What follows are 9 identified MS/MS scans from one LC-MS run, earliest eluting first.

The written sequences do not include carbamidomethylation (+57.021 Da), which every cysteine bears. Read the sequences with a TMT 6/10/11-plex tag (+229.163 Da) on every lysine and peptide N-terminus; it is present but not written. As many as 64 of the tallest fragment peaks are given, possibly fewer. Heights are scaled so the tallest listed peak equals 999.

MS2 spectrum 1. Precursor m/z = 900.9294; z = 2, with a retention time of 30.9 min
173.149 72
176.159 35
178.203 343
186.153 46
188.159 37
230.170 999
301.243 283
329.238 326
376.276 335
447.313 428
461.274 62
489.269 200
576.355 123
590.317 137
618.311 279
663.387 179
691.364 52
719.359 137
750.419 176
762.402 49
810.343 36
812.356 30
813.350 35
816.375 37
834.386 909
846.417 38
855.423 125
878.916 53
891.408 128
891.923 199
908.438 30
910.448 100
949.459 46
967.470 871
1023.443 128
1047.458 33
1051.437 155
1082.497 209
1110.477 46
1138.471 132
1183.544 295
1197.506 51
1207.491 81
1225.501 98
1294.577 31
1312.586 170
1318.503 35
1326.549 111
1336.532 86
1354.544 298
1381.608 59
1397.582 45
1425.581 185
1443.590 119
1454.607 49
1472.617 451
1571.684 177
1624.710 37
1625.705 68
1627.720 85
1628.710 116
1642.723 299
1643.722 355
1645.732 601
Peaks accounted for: y1 +K = 376.276, y2 +A = 447.313, y3 +E = 576.355, y4 +S = 663.387, y5 +S = 750.419, y6 +C = 910.448, y7 +G = 967.470, y8 +D = 1082.497, y9 +T = 1183.544, y10 +E = 1312.586, y11 +C = 1472.617, b1 +V = 329.238, b2 +C = 489.269, b3 +E = 618.311, b4 +T = 719.359, b5 +D = 834.386, b6 +G = 891.408, b7 +C = 1051.437, b8 +S = 1138.471, b9 +S = 1225.501, b10 +E = 1354.544, b11 +A = 1425.581, y7-18 = 949.459, y10-18 = 1294.577, y11-18 = 1454.607, b5-18 = 816.375, b9-18 = 1207.491, b10-18 = 1336.532, a1 = 301.243, a2 = 461.274, a3 = 590.317, a4 = 691.364, a7 = 1023.443, a8 = 1110.477, a9 = 1197.506, a10 = 1326.549, a11 = 1397.582, precursor-18(2+) = 891.923, intact tag = 230.170
Candidate: VCETDGCSSEAK (confidence 0.99)
Theoretical neutral mass: 1799.8435 Da | Precursor error: +0.4 ppm | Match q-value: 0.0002

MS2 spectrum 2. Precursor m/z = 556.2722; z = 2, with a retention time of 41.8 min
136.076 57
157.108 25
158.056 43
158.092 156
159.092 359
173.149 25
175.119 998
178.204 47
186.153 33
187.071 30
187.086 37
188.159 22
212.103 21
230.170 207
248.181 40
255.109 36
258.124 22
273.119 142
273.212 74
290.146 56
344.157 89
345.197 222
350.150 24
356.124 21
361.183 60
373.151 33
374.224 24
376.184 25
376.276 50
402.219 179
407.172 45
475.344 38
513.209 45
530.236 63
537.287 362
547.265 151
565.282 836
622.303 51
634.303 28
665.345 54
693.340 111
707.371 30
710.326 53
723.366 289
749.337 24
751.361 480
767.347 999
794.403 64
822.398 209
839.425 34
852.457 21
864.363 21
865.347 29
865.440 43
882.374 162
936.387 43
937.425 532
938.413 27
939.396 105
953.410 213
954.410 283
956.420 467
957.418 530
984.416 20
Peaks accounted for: y1 +R = 175.119, y2 +D = 290.146, y3 +A = 361.183, y4 +W = 547.265, y5 +Y = 710.326, y6 +G = 767.347, b1 +D = 345.197, b2 +G = 402.219, b3 +Y = 565.282, b4 +W = 751.361, b5 +A = 822.398, b6 +D = 937.425, y1-18 = 157.108, y1-17 = 158.092, y2-17 = 273.119, y3-17 = 344.157, y4-17 = 530.236, y6-18 = 749.337, a2 = 374.224, a3 = 537.287, a4 = 723.366, a5 = 794.403, int(AD) = 187.071, int(WA) = 258.124, int(YW) = 350.150, int(WAD) = 373.151, int(GYW) = 407.172, Y immonium = 136.076, W immonium = 159.092, intact tag = 230.170
Candidate: DGYWADR (confidence 0.99)
Theoretical neutral mass: 1110.5297 Da | Precursor error: +0.1 ppm | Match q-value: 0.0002

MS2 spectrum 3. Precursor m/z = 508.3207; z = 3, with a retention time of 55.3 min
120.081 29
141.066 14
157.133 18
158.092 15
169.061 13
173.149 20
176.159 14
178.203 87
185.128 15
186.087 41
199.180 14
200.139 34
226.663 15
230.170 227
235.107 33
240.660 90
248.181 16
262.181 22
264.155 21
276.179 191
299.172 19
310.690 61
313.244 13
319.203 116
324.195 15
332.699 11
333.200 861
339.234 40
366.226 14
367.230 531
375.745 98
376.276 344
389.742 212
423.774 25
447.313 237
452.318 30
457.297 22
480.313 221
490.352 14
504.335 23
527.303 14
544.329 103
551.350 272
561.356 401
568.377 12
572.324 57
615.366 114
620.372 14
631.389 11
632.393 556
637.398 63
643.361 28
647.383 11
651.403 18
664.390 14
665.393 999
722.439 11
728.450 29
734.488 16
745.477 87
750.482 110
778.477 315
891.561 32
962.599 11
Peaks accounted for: y1 +K = 376.276, y2 +A = 447.313, y3 +N = 561.356, y4 +A = 632.393, y5 +L = 745.477, b1 +H = 367.230, b2 +I = 480.313, b2(2+) = 240.660, b3 +A = 551.350, b3(2+) = 276.179, b4 +N = 665.393, b4(2+) = 333.200, b5 +L = 778.477, b5(2+) = 389.742, b6 +L = 891.561, b7 +A = 962.599, y3-17 = 544.329, y4-17 = 615.366, y5-17 = 728.450, b4-18 = 647.383, b4-18(2+) = 324.195, a1 = 339.234, a2 = 452.318, a4 = 637.398, a5 = 750.482, int(IA-28) = 157.133, int(AN-28) = 158.092, int(IA) = 185.128, int(AN) = 186.087, int(IAN) = 299.172, intact tag = 230.170
Candidate: HIANLLANAK (confidence 0.99)
Theoretical neutral mass: 1521.9397 Da | Precursor error: +0.4 ppm | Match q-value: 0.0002

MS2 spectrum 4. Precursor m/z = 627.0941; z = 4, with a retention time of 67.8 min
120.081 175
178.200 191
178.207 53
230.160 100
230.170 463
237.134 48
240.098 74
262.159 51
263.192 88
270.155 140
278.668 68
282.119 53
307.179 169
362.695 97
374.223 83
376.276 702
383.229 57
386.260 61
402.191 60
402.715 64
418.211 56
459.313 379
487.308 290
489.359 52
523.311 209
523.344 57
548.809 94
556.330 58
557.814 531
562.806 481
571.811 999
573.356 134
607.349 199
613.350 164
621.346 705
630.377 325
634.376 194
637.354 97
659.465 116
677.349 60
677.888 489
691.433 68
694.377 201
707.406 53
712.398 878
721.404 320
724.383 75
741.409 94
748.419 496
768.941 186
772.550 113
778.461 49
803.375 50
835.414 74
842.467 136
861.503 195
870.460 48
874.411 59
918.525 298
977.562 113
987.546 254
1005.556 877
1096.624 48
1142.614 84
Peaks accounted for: y1 +K = 376.276, y2 +M(+15.99) = 523.311, y2(2+) = 262.159, y3 +N = 637.354, y4 +G = 694.377, b2 +GS = 374.223, b3 +I = 487.308, b4 +F = 634.376, b5 +N = 748.419, b6 +L = 861.503, b7 +G = 918.525, b8 +S = 1005.556, b9 +H = 1142.614, b9(2+) = 571.811, b10(2+) +V = 621.346, b11(2+) +L = 677.888, b12(2+) +S = 721.404, b14(2+) +LE = 842.467, y2-64(2+) = 230.160, y3-64 = 573.356, y4-64 = 630.377, y4-17 = 677.349, b8-18 = 987.546, b9-18(2+) = 562.806, b12-18(2+) = 712.398, b13-18(2+) = 768.941, a3 = 459.313, a8 = 977.562, int(HV) = 237.134, int(GSH) = 282.119, F immonium = 120.081, intact tag = 230.170
Candidate: GSIFNLGSHVLSLEQGNM(+15.99)K (confidence 0.99)
Theoretical neutral mass: 2504.3463 Da | Precursor error: +0.4 ppm | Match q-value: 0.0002

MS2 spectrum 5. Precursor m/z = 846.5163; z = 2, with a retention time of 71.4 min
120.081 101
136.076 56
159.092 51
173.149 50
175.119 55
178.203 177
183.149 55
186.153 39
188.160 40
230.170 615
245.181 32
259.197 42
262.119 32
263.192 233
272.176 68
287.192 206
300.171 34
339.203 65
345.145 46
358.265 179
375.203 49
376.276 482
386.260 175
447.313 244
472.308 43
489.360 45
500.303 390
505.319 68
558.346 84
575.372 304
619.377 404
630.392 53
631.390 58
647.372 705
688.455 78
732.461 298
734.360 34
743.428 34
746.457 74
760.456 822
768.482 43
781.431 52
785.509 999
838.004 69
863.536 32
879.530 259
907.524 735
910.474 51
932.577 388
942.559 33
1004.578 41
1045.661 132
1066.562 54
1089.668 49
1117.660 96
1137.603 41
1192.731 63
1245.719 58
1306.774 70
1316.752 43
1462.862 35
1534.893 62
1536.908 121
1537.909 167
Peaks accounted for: y1 +K = 376.276, y2 +A = 447.313, y3 +Q = 575.372, y4 +I = 688.455, y5 +P = 785.509, y6 +F = 932.577, y7 +L = 1045.661, y8 +F = 1192.731, y9 +N = 1306.774, b1 +G = 287.192, b2 +V = 386.260, b3 +N = 500.303, b4 +F = 647.372, b5 +L = 760.456, b6 +F = 907.524, b7 +P = 1004.578, b8 +I = 1117.660, b9 +Q = 1245.719, b10 +A = 1316.752, y3-17 = 558.346, y5-17 = 768.482, b5-17 = 743.428, a1 = 259.197, a2 = 358.265, a3 = 472.308, a4 = 619.377, a5 = 732.461, a6 = 879.530, a8 = 1089.668, precursor-17(2+) = 838.004, int(NF) = 262.119, int(PIQ) = 339.203, int(NFL) = 375.203, F immonium = 120.081, intact tag = 230.170
Candidate: GVNFLFPIQAK (confidence 0.99)
Theoretical neutral mass: 1691.0176 Da | Precursor error: +0.3 ppm | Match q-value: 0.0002

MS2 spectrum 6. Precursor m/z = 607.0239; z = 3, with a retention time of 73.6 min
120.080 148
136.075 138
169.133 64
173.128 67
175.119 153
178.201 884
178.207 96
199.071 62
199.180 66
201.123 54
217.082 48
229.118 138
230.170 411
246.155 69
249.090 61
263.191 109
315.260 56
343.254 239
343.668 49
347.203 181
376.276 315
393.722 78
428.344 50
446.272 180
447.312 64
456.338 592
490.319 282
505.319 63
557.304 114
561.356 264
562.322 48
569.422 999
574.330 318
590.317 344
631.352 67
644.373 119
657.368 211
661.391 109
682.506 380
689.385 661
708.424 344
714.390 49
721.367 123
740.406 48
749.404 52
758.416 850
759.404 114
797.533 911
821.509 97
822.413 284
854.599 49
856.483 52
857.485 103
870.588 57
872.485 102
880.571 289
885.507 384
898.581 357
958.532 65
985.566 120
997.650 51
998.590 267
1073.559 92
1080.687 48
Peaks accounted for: y1 +R = 175.119, y2 +A = 246.155, y3 +T = 347.203, y4 +V = 446.272, y5 +Q = 574.330, y6 +M(+15.99) = 721.367, y7 +T = 822.413, b1 +L = 343.254, b2 +L = 456.338, b3 +L = 569.422, b4 +L = 682.506, b5 +D = 797.533, b6 +T = 898.581, b7 +V = 997.650, y5-17 = 557.304, y6-64 = 657.368, y7-64 = 758.416, y8-64 = 857.485, y9-64 = 958.532, y10-64 = 1073.559, b6-18 = 880.571, b8-18 = 1080.687, a1 = 315.260, a2 = 428.344, a6 = 870.588, int(TV-28) = 173.128, int(DT-18) = 199.071, int(TV) = 201.123, int(DT) = 217.082, int(LD) = 229.118, int(TM(+15.99)) = 249.090, intact tag = 230.170
Candidate: LLLLDTVTM(+15.99)QVTAR (confidence 0.99)
Theoretical neutral mass: 1818.0488 Da | Precursor error: +0.6 ppm | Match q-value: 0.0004
Probable second peptide in the scan: LSCVPVLIFANK, 3+, precursor 607.04. Ions: y1 = 376.276, y2 = 490.319, y3 = 561.356, b3 = 590.317, b4 = 689.385, y4 = 708.424, y5 = 821.509, b6 = 885.507, b7 = 998.590

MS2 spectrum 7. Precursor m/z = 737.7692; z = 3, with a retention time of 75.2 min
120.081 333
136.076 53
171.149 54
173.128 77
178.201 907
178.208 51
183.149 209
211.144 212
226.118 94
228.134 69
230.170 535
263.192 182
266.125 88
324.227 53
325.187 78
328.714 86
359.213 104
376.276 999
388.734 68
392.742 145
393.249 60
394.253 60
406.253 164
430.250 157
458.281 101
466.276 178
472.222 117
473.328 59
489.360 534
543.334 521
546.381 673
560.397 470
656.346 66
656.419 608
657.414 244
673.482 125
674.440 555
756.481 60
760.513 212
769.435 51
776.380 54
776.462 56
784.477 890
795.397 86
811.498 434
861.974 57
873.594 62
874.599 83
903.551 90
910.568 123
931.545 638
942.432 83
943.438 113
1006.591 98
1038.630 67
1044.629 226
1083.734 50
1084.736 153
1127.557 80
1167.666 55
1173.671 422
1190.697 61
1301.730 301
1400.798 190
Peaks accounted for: y1 +K = 376.276, y2 +I = 489.360, y3 +G = 546.381, y4 +Q = 674.440, y5 +H = 811.498, y5(2+) = 406.253, y6 +V = 910.568, y7 +Q = 1038.630, y8 +E = 1167.666, b1 +E = 359.213, b2 +A = 430.250, b3 +L = 543.334, b4 +I = 656.419, b5 +Q = 784.477, b6 +F = 931.545, b7 +L = 1044.629, b8 +E = 1173.671, b9 +Q = 1301.730, b10 +V = 1400.798, b11(2+) +H = 769.435, b13(2+) +QG = 861.974, y4-17 = 657.414, a5 = 756.481, a6 = 903.551, int(QV) = 228.134, int(HQ) = 266.125, F immonium = 120.081, intact tag = 230.170
Candidate: EALIQFLEQVHQGIK (confidence 0.99)
Theoretical neutral mass: 2210.2829 Da | Precursor error: +1.3 ppm | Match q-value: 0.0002

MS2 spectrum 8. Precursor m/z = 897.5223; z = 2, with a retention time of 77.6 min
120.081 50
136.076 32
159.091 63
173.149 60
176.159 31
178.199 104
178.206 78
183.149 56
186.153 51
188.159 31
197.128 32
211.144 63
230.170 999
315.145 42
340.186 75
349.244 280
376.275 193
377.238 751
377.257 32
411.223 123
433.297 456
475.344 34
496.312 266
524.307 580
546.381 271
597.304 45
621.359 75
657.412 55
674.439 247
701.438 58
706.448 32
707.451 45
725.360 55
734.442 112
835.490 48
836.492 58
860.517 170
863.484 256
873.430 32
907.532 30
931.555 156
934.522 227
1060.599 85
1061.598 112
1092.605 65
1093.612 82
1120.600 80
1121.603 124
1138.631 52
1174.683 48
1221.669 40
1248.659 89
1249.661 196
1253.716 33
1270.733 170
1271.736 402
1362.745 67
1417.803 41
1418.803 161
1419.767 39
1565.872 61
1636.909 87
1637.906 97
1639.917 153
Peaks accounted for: y1 +K = 376.275, y2 +G = 433.297, y3 +I = 546.381, y4 +Q = 674.439, y5 +W = 860.517, y6 +A = 931.555, y7 +E = 1060.599, y9 +PL = 1270.733, y10 +F = 1417.803, b1 +F = 377.238, b2 +F = 524.307, b3 +P = 621.359, b4 +L = 734.442, b5 +E = 863.484, b6 +A = 934.522, b7 +W = 1120.600, b8 +Q = 1248.659, y4-17 = 657.412, y9-17 = 1253.716, a1 = 349.244, a2 = 496.312, a4 = 706.448, a5 = 835.490, a7 = 1092.605, int(PL-28) = 183.149, int(PL) = 211.144, int(WQ) = 315.145, int(PLE) = 340.186, int(PLEA) = 411.223, int(PLEAW) = 597.304, int(PLEAWQ) = 725.360, F immonium = 120.081, W immonium = 159.091, intact tag = 230.170, y7 iso1 = 1061.598, a7 iso1 = 1093.612
Candidate: FFPLEAWQIGK (confidence 0.99)
Theoretical neutral mass: 1793.0282 Da | Precursor error: +1.0 ppm | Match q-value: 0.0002

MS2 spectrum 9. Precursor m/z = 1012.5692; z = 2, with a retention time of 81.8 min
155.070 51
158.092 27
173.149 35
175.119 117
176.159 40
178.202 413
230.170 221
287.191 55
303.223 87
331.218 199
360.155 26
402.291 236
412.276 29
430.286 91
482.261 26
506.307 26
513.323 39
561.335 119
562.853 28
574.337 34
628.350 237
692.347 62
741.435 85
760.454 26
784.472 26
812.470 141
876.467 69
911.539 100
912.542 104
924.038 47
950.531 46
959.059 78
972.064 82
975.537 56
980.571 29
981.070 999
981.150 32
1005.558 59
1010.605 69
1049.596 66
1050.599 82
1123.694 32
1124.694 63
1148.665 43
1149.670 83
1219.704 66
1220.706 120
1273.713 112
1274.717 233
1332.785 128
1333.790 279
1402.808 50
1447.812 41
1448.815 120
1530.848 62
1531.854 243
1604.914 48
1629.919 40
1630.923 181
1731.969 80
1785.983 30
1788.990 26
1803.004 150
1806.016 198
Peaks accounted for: y1 +R = 175.119, y5 = 561.335, y8 +LFE = 950.531, y9 +V = 1049.596, y10 +V = 1148.665, y11 +A = 1219.704, y12 +L = 1332.785, y13 +D = 1447.812, b1 +T = 331.218, b2 +V = 430.286, b4 +M(+15.99)D = 692.347, b6 +LA = 876.467, b7 +V = 975.537, y1-17 = 158.092, y14-64 = 1530.848, y15-64 = 1629.919, b2-18 = 412.276, b3-64 = 513.323, b4-64 = 628.350, b5-64 = 741.435, b6-64 = 812.470, b7-64 = 911.539, b8-64 = 1010.605, b9-64 = 1123.694, a1 = 303.223, a2 = 402.291, precursor-64(2+) = 980.571, intact tag = 230.170, b7-64 iso1 = 912.542, y9 iso1 = 1050.599
Candidate: TVM(+15.99)DLAVVLFETATLR (confidence 0.99)
Theoretical neutral mass: 2023.1227 Da | Precursor error: +0.6 ppm | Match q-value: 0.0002

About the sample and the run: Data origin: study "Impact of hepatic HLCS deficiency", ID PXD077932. In terms of species, the sample is from Mus musculus. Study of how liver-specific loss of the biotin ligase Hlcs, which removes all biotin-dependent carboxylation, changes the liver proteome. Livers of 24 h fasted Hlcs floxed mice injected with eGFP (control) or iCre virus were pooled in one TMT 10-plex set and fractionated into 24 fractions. enzyme=trypsin. Fragmentation was carried out by HCD, with Orbitrap Fusion Lumos as the instrument.